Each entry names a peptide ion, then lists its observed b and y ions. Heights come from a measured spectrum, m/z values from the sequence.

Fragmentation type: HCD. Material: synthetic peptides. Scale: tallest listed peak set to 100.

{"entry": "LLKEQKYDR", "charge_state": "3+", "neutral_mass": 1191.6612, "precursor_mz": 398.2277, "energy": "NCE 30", "ms2": {"483.754": [100.0, "y7^2"], "453.209": [83.0, "y3"], "540.296": [83.0, "y8^2"], "838.405": [59.0, "y6"], "175.119": [49.0, "y1"], "290.146": [30.0, "y2"], "709.363": [23.0, "y5"], "581.304": [22.0, "y4"], "419.706": [7.0, "y6^2"], "227.175": [6.0, "b2"]}}

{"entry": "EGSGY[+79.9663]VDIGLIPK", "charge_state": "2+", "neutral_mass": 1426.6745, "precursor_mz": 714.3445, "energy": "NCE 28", "ms2": {"244.166": [100.0, "y2"], "854.535": [39.0, "y8"], "755.466": [29.0, "y7"], "527.355": [28.0, "y5"], "357.250": [21.0, "y3"], "1154.586": [13.0, "y10"], "147.113": [11.0, "y1"], "621.312": [11.0, "y11^2"], "640.439": [11.0, "y6"], "1097.564": [10.0, "y9"], "577.797": [8.0, "y10^2"], "187.071": [6.0, "b2"], "574.154": [3.0, "b5"], "1184.523": [3.0, "b11"], "788.250": [2.0, "b7"], "901.334": [2.0, "b8"]}}

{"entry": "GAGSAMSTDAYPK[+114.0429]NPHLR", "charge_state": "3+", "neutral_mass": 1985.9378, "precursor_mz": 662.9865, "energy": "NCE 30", "ms2": {"975.548": [100.0, "y7"], "488.278": [89.0, "y7^2"], "522.315": [29.0, "y4"], "756.881": [27.0, "y12^2"], "569.809": [21.0, "y8^2"], "822.402": [20.0, "y13^2"], "662.841": [18.0, "y10^2"], "636.358": [17.0, "y5"], "129.066": [15.0, "b2"], "1138.612": [15.0, "y8"], "857.920": [13.0, "y14^2"], "713.365": [12.0, "y11^2"], "929.947": [10.0, "y16^2"], "175.119": [8.0, "y1"], "186.087": [8.0, "b3"], "273.119": [8.0, "b4"], "344.156": [8.0, "b5"], "605.328": [7.0, "y9^2"], "878.495": [7.0, "y6"], "288.203": [5.0, "y2"], "1209.649": [5.0, "y9"], "901.436": [3.0, "y15^2"], "261.661": [2.0, "y4^2"], "425.262": [2.0, "y3"], "439.751": [2.0, "y6^2"], "475.197": [2.0, "b6"], "1324.676": [2.0, "y10"], "1512.755": [2.0, "y12"]}}

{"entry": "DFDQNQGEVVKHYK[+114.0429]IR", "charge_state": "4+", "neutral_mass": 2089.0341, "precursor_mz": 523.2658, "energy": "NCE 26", "ms2": {"609.987": [100.0, "y14^3"], "671.883": [43.0, "y10^2"], "792.934": [26.0, "y12^2"], "263.103": [17.0, "b2"], "571.645": [15.0, "y13^3"], "578.851": [13.0, "y8^2"], "528.958": [12.0, "y12^3"], "735.912": [9.0, "y11^2"], "643.372": [8.0, "y9^2"], "378.130": [5.0, "b3"], "415.735": [4.0, "y5^2"], "448.258": [4.0, "y10^3"], "479.783": [4.0, "y6^2"], "693.404": [4.0, "y4"], "830.463": [4.0, "y5"], "490.944": [3.0, "y11^3"], "530.341": [3.0, "y3"], "620.231": [3.0, "b5"], "659.010": [3.0, "y15^3"], "506.188": [2.0, "b4"], "347.206": [1.0, "y4^2"], "386.237": [1.0, "y8^3"], "958.558": [1.0, "y6"]}}

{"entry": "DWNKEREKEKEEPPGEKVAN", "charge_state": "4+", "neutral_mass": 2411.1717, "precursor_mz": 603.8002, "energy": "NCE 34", "ms2": {"406.219": [100.0, "y8^2"], "566.941": [72.0, "b13^3"], "714.378": [69.0, "y7"], "133.061": [44.0, "y1"], "801.381": [40.0, "b12^2"], "357.693": [29.0, "y7^2"], "534.590": [26.0, "b12^3"], "617.325": [26.0, "y6"], "302.114": [25.0, "b2"], "528.602": [24.0, "y14^3"], "599.292": [23.0, "b14^3"], "811.431": [23.0, "y8"], "204.098": [16.0, "y2"], "535.262": [12.0, "y10^2"], "672.339": [12.0, "b10^2"], "736.860": [11.0, "b11^2"], "704.362": [10.0, "y18^3"], "661.313": [8.0, "b16^3"], "991.466": [8.0, "b16^2"], "431.261": [7.0, "y4"], "491.576": [7.0, "b11^3"], "608.291": [6.0, "b9^2"], "849.908": [6.0, "b13^2"], "560.304": [5.0, "y5"], "663.830": [5.0, "y12^2"], "704.012": [5.0, "b17^3"], "543.770": [4.0, "b8^2"], "666.348": [4.0, "y17^3"], "416.156": [3.0, "b3"], "737.034": [3.0, "b18^3"], "760.713": [3.0, "b19^3"], "303.166": [2.0, "y3"], "448.562": [2.0, "b10^3"], "623.650": [2.0, "y16^3"], "766.389": [2.0, "y19^3"], "926.945": [2.0, "b15^2"], "940.473": [2.0, "y9"], "958.438": [2.0, "b7"], "415.201": [1.0, "b6^2"], "479.723": [1.0, "b7^2"], "580.636": [1.0, "y15^3"], "1086.533": [1.0, "b8"], "1215.575": [1.0, "b9"]}}